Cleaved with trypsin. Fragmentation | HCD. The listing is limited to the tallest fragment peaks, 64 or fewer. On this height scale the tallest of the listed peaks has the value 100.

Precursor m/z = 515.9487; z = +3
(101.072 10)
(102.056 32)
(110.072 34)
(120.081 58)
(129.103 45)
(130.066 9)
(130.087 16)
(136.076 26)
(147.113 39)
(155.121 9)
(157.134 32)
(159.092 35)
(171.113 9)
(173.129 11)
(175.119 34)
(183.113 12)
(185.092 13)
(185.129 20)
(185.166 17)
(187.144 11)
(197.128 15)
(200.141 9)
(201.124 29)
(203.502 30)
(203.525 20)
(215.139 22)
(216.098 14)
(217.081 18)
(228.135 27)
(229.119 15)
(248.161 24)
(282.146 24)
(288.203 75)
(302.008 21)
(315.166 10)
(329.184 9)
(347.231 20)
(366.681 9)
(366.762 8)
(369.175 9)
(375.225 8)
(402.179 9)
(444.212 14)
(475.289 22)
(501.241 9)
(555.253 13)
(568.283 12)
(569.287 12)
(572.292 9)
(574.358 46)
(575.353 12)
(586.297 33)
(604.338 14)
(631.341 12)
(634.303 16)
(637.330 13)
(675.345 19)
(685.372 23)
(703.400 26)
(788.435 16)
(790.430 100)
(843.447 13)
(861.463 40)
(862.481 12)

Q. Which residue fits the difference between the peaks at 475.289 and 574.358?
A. The interval measures 99.069 and matches valine (V), residue mass 99.068.

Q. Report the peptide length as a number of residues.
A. Residue count: 14.

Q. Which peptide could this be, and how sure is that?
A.
  LAWTNVASEVQVTK (secure)

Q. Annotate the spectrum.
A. {"147.113": "y1 +K", "248.161": "y2 +T", "347.231": "y3 +V", "475.289": "y4 +Q", "574.358": "y5 +V", "703.400": "y6 +E", "790.430": "y7 +S", "861.463": "y8 +A", "185.129": "b2 +LA", "586.297": "b5 +WTN", "685.372": "b6 +V", "843.447": "b8 +AS", "129.103": "y1-H2O", "130.087": "y1-NH3", "568.283": "b5-H2O", "157.134": "a2", "315.166": "TNV internal", "329.184": "QVT internal", "402.179": "WTN internal", "444.212": "SEVQ internal", "101.072": "imm(Q)", "102.056": "imm(E)", "159.092": "imm(W)"}

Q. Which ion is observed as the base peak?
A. Assignment for m/z 790.430: y7, i.e. the last 7 residues (SEVQVTK), charge 1+.

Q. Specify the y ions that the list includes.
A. y1, y2, y3, y4, y5, y6, y7 and y8.